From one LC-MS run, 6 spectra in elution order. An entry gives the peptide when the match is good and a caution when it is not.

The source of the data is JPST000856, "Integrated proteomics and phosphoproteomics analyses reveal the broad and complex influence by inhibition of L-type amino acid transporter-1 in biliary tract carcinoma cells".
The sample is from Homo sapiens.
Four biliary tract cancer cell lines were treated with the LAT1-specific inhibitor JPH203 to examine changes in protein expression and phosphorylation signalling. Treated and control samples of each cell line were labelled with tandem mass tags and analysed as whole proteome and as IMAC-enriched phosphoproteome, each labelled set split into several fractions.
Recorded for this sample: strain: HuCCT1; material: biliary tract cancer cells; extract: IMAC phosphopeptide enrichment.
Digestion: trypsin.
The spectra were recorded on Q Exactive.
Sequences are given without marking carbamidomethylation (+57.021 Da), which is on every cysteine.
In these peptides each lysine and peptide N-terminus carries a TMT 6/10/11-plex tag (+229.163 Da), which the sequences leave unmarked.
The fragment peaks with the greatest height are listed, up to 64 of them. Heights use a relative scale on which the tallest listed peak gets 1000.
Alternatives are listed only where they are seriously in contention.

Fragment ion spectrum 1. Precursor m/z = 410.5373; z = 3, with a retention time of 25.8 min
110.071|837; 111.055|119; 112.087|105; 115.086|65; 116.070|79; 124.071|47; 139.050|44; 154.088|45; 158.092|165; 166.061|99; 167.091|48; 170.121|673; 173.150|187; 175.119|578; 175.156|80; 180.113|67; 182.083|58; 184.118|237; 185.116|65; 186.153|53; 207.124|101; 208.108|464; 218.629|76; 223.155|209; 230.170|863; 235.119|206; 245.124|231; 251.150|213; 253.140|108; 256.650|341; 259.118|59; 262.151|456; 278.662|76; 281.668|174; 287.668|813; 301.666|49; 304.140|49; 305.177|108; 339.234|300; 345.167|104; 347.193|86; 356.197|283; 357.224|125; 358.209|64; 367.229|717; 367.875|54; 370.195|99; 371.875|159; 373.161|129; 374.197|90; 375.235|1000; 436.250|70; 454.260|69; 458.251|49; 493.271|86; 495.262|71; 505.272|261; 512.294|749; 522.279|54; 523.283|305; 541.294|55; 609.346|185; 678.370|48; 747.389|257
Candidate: HSS(+79.97)PHISR, probability 95%
Elemental formula: C46[13C]4H82N16[15N]O17P; Source protein: Cyclin-T2 (CCNT2, O60583)
Ions assigned: 110.071 -> immonium H, 112.087 -> immonium R-NH3, 158.092 -> y1-NH3, 175.119 -> y1, 184.118 -> b1^2, 207.124 -> int(PH-CO), 218.629 -> b2-H2O^2, 223.155 -> int(HI-CO), 230.170 -> whole tag, 235.119 -> int(PH), 245.124 -> y2-NH3, 251.150 -> int(HI), 256.650 -> y4^2, 262.151 -> y2, 305.177 -> y5^2, 339.234 -> a1, 357.224 -> y3-H2O, 358.209 -> y3-NH3, 367.229 -> b1, 375.235 -> y3, 436.250 -> b2-H2O, 454.260 -> b2, 495.262 -> y4-NH3, 512.294 -> y4, 523.283 -> b3-H3PO4, 609.346 -> y5, 678.370 -> y6-H3PO4

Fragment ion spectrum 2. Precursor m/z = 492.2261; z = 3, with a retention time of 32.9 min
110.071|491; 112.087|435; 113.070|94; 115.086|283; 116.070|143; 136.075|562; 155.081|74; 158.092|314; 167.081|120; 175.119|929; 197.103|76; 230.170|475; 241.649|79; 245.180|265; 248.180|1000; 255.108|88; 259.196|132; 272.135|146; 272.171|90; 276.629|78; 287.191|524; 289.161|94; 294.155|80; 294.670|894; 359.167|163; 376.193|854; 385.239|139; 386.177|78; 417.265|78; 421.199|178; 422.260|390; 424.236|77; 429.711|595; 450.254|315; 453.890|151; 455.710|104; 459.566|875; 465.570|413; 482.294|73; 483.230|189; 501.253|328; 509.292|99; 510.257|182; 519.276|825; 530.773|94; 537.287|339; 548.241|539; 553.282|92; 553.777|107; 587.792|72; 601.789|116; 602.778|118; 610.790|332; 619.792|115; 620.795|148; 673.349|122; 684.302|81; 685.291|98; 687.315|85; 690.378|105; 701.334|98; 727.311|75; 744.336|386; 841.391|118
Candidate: GYS(+79.97)PGRGDSNR, probability 99%
Elemental formula: C54[13C]4H93N19[15N]O23P; Source protein: BCLAF1 and THRAP3 family member 3 (BCLAF3, A2AJT9)
Ions assigned: 112.087 -> immonium R-NH3, 136.075 -> immonium Y, 155.081 -> int(PG), 158.092 -> y1-NH3, 175.119 -> y1, 230.170 -> whole tag, 259.196 -> a1, 272.135 -> y2-NH3, 287.191 -> b1, 289.161 -> y2, 359.167 -> y3-NH3, 376.193 -> y3, 386.177 -> int(GRGD), 421.199 -> y8-NH3^2, 422.260 -> a2, 429.711 -> y8^2, 450.254 -> b2, 459.566 -> parent-H3PO4^3, 483.230 -> int(PGRGD), 501.253 -> b8-H3PO4^2, 519.276 -> b3-H3PO4, 548.241 -> y5, 601.789 -> b10-H3PO4^2, 673.349 -> b5-H3PO4, 687.315 -> y6-NH3, 744.336 -> y7-NH3, 841.391 -> y8-NH3

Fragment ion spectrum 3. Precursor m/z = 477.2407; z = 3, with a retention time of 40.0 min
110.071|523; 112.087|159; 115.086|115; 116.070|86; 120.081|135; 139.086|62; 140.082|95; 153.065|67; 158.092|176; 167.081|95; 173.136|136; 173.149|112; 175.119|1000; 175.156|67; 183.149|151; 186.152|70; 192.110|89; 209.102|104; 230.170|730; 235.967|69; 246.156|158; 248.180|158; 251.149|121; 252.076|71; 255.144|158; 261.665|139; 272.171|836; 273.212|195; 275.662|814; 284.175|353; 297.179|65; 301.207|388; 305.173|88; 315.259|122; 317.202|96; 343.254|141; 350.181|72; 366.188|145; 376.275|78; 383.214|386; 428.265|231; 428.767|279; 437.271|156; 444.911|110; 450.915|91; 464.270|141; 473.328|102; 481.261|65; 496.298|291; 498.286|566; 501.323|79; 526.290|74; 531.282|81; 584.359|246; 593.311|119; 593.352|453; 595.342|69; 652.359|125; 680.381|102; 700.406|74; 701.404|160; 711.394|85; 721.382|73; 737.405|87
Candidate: AQS(+79.97)PGSPLHAR, probability 90%
Elemental formula: C55[13C]4H98N18[15N]O20P; Source protein: Protein Shroom2 (SHROOM2, Q13796)
Ions assigned: 110.071 -> immonium H, 112.087 -> immonium R-NH3, 158.092 -> y1-NH3, 175.119 -> y1, 192.110 -> y3^2, 230.170 -> whole tag, 246.156 -> y2, 273.212 -> a1, 297.179 -> y5^2, 301.207 -> b1, 366.188 -> y3-NH3, 383.214 -> y3, 496.298 -> y4, 498.286 -> b3-H3PO4, 593.352 -> y5, 595.342 -> b4-H3PO4, 652.359 -> b5-H3PO4, 680.381 -> y6, 737.405 -> y7

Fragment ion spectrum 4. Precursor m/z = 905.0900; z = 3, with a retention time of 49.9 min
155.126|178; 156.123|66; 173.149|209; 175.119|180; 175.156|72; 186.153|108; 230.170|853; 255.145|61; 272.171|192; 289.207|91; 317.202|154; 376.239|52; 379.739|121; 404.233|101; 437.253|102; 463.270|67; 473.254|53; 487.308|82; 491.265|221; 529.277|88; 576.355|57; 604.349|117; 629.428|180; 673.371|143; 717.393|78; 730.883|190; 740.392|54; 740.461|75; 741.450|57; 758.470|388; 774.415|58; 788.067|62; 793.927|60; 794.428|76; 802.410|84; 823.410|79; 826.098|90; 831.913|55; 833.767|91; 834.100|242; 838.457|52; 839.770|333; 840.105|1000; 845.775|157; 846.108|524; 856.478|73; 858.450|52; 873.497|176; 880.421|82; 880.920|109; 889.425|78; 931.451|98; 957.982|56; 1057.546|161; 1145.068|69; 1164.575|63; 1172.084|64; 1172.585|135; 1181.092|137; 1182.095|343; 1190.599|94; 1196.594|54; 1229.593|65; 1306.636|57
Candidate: SSSIS(+79.97)EEKGDS(+79.97)DDEKPR, probability 99%
Elemental formula: C97[13C]12H182N25[15N]3O47P2; Source protein: Apoptotic chromatin condensation inducer in the nucleus (ACIN1, Q9UKV3)
Ions assigned: 175.119 -> y1, 230.170 -> whole tag, 255.145 -> y2-NH3, 272.171 -> y2, 289.207 -> a1, 317.202 -> b1, 376.239 -> a2, 379.739 -> y4^2, 404.233 -> b2, 437.253 -> y5^2, 463.270 -> a3, 473.254 -> b3-H2O, 491.265 -> b3, 529.277 -> y7-H3PO4^2, 576.355 -> a4, 604.349 -> b4, 629.428 -> y3, 673.371 -> b5-H3PO4, 730.883 -> b10-H3PO4^2, 740.461 -> y4-H2O, 741.450 -> y4-NH3, 758.470 -> y4, 793.927 -> y10-H3PO4^2, 794.428 -> y10-H3PO4^2 13C, 802.410 -> b6-H3PO4, 856.478 -> y5-NH3, 858.450 -> y11-H3PO4^2, 873.497 -> y5, 931.451 -> b7-H3PO4, 1057.546 -> y7-H3PO4, 1229.593 -> y9-H3PO4

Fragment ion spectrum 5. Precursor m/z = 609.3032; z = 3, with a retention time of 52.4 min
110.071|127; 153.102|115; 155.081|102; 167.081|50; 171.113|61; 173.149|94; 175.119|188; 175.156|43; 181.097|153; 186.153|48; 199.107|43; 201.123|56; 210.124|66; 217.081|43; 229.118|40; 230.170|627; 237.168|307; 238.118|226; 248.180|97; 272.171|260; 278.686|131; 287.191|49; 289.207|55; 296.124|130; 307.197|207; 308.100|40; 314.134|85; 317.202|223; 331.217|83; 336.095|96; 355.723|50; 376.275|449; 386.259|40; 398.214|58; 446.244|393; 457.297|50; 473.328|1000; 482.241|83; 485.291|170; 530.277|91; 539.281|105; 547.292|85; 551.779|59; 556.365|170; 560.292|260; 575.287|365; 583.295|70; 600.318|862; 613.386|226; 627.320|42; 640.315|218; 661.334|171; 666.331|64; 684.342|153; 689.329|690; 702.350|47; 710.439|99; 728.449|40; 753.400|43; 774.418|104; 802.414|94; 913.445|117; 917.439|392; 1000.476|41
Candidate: TDENIDTPGT(+79.97)PK, probability 99%
Elemental formula: C69[13C]8H127N16[15N]2O30P; Source protein: Aftiphilin (AFTPH, Q6ULP2)
Ions assigned: 155.081 -> int(PG), 171.113 -> int(TP-CO), 181.097 -> int(TP-H2O), 199.107 -> int(TP), 201.123 -> int(ID-CO), 217.081 -> int(DT), 229.118 -> int(ID), 230.170 -> whole tag, 237.168 -> y2^2, 278.686 -> y3-H3PO4^2, 296.124 -> int(DTP-H2O), 307.197 -> y4-H3PO4^2, 314.134 -> int(DTP), 331.217 -> b1, 336.095 -> int(PGT(+79.97)), 355.723 -> y5-H3PO4^2, 376.275 -> y1, 446.244 -> b2, 473.328 -> y2, 547.292 -> a3, 556.365 -> y3-H3PO4, 575.287 -> b3, 613.386 -> y4-H3PO4, 661.334 -> a4, 689.329 -> b4, 710.439 -> y5-H3PO4, 774.418 -> a5, 802.414 -> b5, 913.445 -> parent^2, 917.439 -> b6, 1000.476 -> b7-H2O

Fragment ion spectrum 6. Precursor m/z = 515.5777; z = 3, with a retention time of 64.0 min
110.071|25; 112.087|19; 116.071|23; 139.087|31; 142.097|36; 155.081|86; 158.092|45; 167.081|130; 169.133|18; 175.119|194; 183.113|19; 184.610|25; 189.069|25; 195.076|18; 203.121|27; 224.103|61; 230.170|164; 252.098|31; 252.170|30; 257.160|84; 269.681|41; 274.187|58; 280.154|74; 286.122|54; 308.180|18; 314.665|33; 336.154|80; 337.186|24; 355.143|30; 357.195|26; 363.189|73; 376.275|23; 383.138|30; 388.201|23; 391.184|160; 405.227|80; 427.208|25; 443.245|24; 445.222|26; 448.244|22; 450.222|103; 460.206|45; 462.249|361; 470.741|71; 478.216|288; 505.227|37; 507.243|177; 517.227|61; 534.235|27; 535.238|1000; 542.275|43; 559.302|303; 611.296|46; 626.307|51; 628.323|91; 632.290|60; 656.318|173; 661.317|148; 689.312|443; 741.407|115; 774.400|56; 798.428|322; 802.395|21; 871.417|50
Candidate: NLT(+79.97)GDVCAVMR, probability 35%
Ions assigned: 112.087 -> immonium R-NH3, 158.092 -> y1-NH3, 175.119 -> y1, 203.121 -> y3^2, 230.170 -> whole tag, 388.201 -> y3-NH3, 405.227 -> y3